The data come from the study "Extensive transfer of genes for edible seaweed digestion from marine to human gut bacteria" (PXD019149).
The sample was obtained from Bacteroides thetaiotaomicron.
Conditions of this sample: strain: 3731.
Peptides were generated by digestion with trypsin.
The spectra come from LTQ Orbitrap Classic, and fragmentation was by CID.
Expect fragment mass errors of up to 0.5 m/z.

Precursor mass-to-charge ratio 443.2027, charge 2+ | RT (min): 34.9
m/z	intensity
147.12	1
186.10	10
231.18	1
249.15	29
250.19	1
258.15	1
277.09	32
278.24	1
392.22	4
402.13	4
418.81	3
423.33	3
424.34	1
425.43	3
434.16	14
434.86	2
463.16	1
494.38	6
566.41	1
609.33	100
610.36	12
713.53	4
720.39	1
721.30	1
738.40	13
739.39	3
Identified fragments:
m/z 249.15: a_2
m/z 277.09: b_2
m/z 392.22: b_3
m/z 423.33: y_3
m/z 434.16: precursor-H2O++
m/z 494.38: y_4
m/z 609.33: y_5
m/z 610.36: b_5
m/z 720.39: y_6-H2O
m/z 738.40: y_6
m/z 739.39: b_6
Candidate sequences:
1) FEDAFEK, 0.99
Calculated mass: 884.3916 Da
Precursor mass error: -0.8 ppm
Share of listed intensity explained: 85%
Backbone bonds with an ion: 6 of 6
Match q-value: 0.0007